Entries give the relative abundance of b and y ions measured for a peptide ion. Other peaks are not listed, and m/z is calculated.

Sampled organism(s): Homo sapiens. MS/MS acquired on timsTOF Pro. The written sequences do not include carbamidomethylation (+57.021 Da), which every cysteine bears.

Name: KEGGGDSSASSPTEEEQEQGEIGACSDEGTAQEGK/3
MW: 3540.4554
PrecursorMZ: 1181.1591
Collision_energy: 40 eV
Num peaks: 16
461.2354 60 y4
544.2361 38 b6
655.2699 50 y13^2
690.3417 46 y7
789.3373 39 b9
819.3843 91 y8
838.8477 80 b17^2
876.3694 40 b10
963.4014 39 b11
1021.4432 46 y10
1060.4303 65 b21^2
1061.9451 46 y20^2
1145.4832 46 b23^2
1181.4739 100 y11
1422.6166 73 y14
1426.5677 83 b28^2

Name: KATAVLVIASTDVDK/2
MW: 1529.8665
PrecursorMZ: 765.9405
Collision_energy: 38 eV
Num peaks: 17
301.1870 83 b3
372.2242 54 b4
471.2926 64 b5
577.2828 53 y5
584.3766 46 b6
664.3148 100 y6
683.4451 39 b7
735.3519 47 y7
796.5291 46 b8
848.4360 33 y8
867.5662 58 b9
947.5044 72 y9
954.5983 15 b10
1060.5885 56 y10
1159.6569 40 y11
1331.7417 35 y13
1402.7788 53 y14

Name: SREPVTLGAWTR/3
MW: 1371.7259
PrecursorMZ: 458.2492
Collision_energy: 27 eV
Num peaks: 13
335.6796 93 b6^2
373.1830 82 b3
462.2459 91 y3
470.2358 100 b4
533.2831 69 y4
569.3042 63 b5
590.3045 96 y5
643.3542 40 y11^2
670.3519 50 b6
703.3886 50 y6
804.4363 31 y7
840.4574 67 b8
911.4945 40 b9

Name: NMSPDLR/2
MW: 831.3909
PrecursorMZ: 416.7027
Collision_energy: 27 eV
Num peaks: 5
288.2030 100 y2
403.2299 41 y3
500.2827 42 y4
587.3148 96 y5
718.3552 35 y6

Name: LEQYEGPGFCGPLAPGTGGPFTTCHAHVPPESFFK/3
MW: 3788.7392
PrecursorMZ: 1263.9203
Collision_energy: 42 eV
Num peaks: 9
663.2985 72 b5
720.3199 100 b6
754.3770 25 y6
851.4298 75 y7
1021.4625 37 b9
1136.0363 72 y21^2
1305.1339 54 y25^2
1564.2313 82 y30^2
1628.7526 71 y31^2

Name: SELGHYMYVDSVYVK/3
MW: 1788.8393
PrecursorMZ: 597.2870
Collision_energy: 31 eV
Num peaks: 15
405.2238 37 y7^2
409.2445 72 y3
595.3450 100 y5
687.3097 69 b6
702.3369 97 y11^2
710.3719 82 y6
730.8476 47 y12^2
787.3896 44 y13^2
809.4404 41 y7
818.3502 73 b7
972.5037 26 y8
981.4135 40 b8
1080.4819 59 b9
1103.5442 50 y9
1266.6075 33 y10

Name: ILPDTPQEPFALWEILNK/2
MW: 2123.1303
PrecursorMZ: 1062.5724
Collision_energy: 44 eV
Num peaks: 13
374.2398 54 y3
487.3239 36 y4
540.3028 54 b5
616.3665 31 y5
765.4141 63 b7
802.4457 69 y6
894.4567 47 b8
915.5298 32 y7
986.5670 51 y8
1133.6354 56 y9
1230.6881 29 y10
1584.8420 100 y13
1685.8898 42 y14

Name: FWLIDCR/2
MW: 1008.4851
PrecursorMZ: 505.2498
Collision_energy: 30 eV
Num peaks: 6
334.1550 50 b2
335.1496 35 y2
450.1765 29 y3
563.2606 100 y4
676.3447 91 y5
862.4240 30 y6